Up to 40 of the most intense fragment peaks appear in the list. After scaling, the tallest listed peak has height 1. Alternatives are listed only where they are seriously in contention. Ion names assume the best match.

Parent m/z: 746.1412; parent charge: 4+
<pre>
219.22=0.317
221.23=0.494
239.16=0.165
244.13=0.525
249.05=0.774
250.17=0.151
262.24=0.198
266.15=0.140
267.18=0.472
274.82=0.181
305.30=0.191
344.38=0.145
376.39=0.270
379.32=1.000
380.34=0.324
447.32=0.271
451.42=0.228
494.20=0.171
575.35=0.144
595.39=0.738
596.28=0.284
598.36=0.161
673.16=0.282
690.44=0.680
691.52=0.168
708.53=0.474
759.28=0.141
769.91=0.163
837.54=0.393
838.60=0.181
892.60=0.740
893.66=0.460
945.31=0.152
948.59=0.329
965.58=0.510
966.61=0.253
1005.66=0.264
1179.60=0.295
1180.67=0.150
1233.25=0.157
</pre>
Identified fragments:
379.32  y3 +GFR
494.20  y4 +D
595.39  y5 +T
708.53  y6 +L
837.54  y7 +E
965.58  y8 +Q
1179.60  y10 +VD
376.39  b1 +(+304.21)-A
447.32  b2 +A
575.35  b3 +Q
690.44  b4 +D
892.60  b6 +SD
1005.66  b7 +L
673.16  b13+++
305.30  y2-NH3
948.59  y8-NH3
380.34  y3 13C
596.28  y5 13C
691.52  b4 13C
838.60  y7 13C
893.66  b6 13C
966.61  y8 13C
1180.67  y10 13C
Leading candidate: (+304.21)-AAQDSDLVK(+304.21)HEVDQELTDGFR, very high
Mods: an iTRAQ 8-plex tag on the N-terminus and an iTRAQ 8-plex tag on K9; Chemical formula: C114[13C]14H205N35[15N]2O44; Calculated monoisotopic mass: 2980.5352 Da; Mass error: +0.2 ppm; Intensity explained: 65%; Bonds covered: 13 of 20; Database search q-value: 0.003; Protein match: Torsin-1A-interacting protein 1 (Tor1aip1, Q5PQX1); Location: 450-470; Observed mass: 2980.536 Da

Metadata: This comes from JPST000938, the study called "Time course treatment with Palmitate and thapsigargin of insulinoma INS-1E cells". Species of origin: Rattus rattus. Experimental condition: material: INS-1E insulinoma cells; strain: INS-1E. Protease used: trypsin. These are CID spectra acquired on LTQ Orbitrap Velos. Fragment masses are of low resolution, good to about 0.5 m/z.